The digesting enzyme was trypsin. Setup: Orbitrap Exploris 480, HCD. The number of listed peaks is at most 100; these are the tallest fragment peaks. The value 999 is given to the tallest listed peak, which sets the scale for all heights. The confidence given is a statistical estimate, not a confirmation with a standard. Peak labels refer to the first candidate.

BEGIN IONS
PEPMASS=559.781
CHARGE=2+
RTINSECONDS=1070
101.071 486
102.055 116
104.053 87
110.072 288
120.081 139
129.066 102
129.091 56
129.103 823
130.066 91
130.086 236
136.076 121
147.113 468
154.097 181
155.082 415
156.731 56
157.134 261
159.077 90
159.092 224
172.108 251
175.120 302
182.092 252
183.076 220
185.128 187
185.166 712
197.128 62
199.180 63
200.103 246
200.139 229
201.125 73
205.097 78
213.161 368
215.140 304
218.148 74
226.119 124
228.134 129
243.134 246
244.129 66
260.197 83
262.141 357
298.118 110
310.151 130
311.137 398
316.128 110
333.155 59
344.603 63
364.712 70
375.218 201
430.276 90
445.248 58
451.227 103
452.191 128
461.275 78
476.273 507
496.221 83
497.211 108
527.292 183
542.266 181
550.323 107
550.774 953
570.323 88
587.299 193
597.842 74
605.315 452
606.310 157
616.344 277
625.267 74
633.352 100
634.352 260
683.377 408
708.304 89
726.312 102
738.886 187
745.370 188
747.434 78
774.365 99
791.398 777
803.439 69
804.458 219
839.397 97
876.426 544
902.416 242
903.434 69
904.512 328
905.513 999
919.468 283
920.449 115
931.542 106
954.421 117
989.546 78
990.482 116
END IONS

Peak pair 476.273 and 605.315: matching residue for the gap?
The match is glutamate (E): gap 129.042, residue mass 129.043.

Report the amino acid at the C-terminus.
Lysine (K)

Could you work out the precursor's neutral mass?
Evaluating 2 × (m/z − 1.00728) gives 1117.547 Da.

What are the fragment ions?
y1+ +K at 147.113 | y2+ +D at 262.141 | y3+ +L at 375.218 | y4+ +T at 476.273 | y5+ +E at 605.315 | y6+ +W at 791.398 | y7+ +Q at 919.468 | y8+ +A at 990.482 | b2+ +QA at 200.103 | y1-H2O+ at 129.103 | y1-NH3+ at 130.086 | y2-H2O+ at 244.129 | y5-H2O+ at 587.299 | y6-NH3+ at 774.365 | y7-NH3+ at 902.416 | y7-H2O++ at 451.227 | b2-H2O+ at 182.092 | b2-NH3+ at 183.076 | b3-H2O+ at 310.151 | b3-NH3+ at 311.137 | b4-NH3+ at 497.211 | b5-H2O+ at 625.267 | b6-H2O+ at 726.312 | b7-H2O+ at 839.397 | b8-H2O+ at 954.421 | a1+ at 101.071 | a2+ at 172.108 | precursor-H2O++ at 550.774 | int. TL-H2O at 197.128 | int. TL at 215.140 | int. WE-H2O at 298.118 | int. WE at 316.128 | imm E at 102.055 | imm W at 159.092

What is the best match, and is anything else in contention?
QAQWETLDK 99%

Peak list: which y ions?
y1, y2, y3, y4, y5, y6, y7 and y8.

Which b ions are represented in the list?
b2.

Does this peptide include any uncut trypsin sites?
None were missed.